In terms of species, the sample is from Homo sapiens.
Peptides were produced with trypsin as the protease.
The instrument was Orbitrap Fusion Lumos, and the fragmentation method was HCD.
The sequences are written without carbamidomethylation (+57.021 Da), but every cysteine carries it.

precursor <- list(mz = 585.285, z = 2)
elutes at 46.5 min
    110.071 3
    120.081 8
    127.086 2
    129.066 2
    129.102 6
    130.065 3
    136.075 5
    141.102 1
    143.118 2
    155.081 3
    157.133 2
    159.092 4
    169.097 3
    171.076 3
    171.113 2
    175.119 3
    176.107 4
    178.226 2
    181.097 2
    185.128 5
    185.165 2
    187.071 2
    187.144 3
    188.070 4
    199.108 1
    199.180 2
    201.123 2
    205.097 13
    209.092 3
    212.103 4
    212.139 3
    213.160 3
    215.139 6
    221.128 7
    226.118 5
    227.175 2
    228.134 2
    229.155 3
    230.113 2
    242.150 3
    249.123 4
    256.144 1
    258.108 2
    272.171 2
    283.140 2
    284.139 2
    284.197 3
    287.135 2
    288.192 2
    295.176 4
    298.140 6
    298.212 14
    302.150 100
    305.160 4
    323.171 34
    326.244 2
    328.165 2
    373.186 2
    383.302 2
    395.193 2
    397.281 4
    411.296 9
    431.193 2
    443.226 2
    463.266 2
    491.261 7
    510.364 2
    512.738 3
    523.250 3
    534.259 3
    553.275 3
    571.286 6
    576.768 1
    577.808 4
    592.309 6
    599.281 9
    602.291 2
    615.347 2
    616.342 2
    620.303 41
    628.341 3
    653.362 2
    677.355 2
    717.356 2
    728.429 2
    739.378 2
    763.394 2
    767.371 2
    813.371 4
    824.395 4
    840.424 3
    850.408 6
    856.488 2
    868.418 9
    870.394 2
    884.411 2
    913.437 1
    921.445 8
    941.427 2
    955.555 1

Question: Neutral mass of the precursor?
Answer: The expression (m/z − 1.00728) × 2 evaluates to 1168.555 Da.

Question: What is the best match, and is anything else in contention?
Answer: FTPPQPAEPW
Estimated probability: 0.99
Other contenders: nothing close

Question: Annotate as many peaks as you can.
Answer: 120.081 [Imm-F]; 159.092 [Imm-W]; 205.097 [y1]; 221.128 [a2]; 249.123 [b2]; 284.139 [y2-18]; 298.140 [internal-PAE]; 302.150 [y2]; 323.171 [internal-PPQ]; 328.165 [b3-18]; 395.193 [internal-PAEP]; 431.193 [y3]; 443.226 [b4]; 491.261 [internal-PPQPA]; 523.250 [internal-PQPAE]; 553.275 [b5-18]; 571.286 [b5]; 576.768 [p-17^2+]; 599.281 [y5]; 620.303 [internal-PPQPAE]; 739.378 [b7]; 824.395 [y7]; 840.424 [a8]; 850.408 [b8-18]; 868.418 [b8]; 921.445 [y8]

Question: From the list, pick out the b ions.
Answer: b2, b4, b5, b7 and b8.

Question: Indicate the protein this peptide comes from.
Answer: Liver carboxylesterase 1 (CES1, P23141), residues 65 to 74.

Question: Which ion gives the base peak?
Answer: The peak at m/z 302.150 is assigned to y2, which represents the last 2 residues (PW), charge 1+.